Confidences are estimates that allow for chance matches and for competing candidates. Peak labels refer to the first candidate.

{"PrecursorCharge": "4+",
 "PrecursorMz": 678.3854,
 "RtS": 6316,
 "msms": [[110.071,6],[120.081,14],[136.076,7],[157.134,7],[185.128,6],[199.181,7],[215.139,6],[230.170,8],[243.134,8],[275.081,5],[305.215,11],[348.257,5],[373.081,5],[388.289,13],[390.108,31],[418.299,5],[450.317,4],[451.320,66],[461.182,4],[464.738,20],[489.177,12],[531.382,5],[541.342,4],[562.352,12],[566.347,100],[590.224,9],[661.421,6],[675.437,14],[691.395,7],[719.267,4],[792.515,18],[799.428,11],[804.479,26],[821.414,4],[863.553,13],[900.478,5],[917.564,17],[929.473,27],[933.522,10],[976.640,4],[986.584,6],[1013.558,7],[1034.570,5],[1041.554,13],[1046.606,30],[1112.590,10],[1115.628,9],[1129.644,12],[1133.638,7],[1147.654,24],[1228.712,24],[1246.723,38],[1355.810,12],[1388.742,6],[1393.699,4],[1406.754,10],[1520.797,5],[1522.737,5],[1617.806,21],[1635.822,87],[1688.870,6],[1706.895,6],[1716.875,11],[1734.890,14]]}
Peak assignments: 157.134 (int(LA-CO)), 185.128 (int(LA)), 215.139 (a2), 243.134 (b2), 275.081 (int(C(+57.02)N)), 305.215 (cleaved tag), 390.108 (int(C(+57.02)ND)), 451.320 (y1), 489.177 (int(VC(+57.02)ND)), 562.352 (int(EK(+304.21))), 566.347 (y2), 661.421 (y3-H2O), 675.437 (b3), 691.395 (int(EK(+304.21)E)), 792.515 (y4), 804.479 (b4), 863.553 (y5), 917.564 (b5), 976.640 (y6), 1046.606 (b6), 1129.644 (b7-H2O), 1147.654 (b7), 1228.712 (b8-H2O), 1246.723 (b8), 1388.742 (b9-H2O), 1406.754 (b9), 1520.797 (b10), 1617.806 (b11-H2O), 1635.822 (b11), 1706.895 (a12), 1716.875 (b12-H2O), 1734.890 (b12)
Matches:
1) IEK(+304.21)ELETVC(+57.02)NDVLALLDK(+304.21)	99%
Formula: C107[13C]14H206N24[15N]4O38S; Theoretical neutral mass: 2709.5120 Da; Precursor error: +0.2 ppm; Bond coverage: 15 of 17; Source protein: 14-3-3 protein eta (Ywhah, P68511); Protein positions: 89-106; Order taken from the database: I1-E2

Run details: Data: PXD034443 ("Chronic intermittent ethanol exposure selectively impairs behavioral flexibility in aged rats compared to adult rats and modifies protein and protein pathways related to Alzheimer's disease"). The sample was prepared from Rattus norvegicus. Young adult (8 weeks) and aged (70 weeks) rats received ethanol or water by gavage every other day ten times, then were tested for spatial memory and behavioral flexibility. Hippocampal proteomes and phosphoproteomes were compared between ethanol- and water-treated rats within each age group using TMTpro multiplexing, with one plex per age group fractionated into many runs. Sample details: material: hippocampus; time: young adult (8 weeks old at start); tmt mix: ethanol gavage and water gavage rats; fraction: 1. Digestion protease: trypsin. Instrument | Q Exactive HF.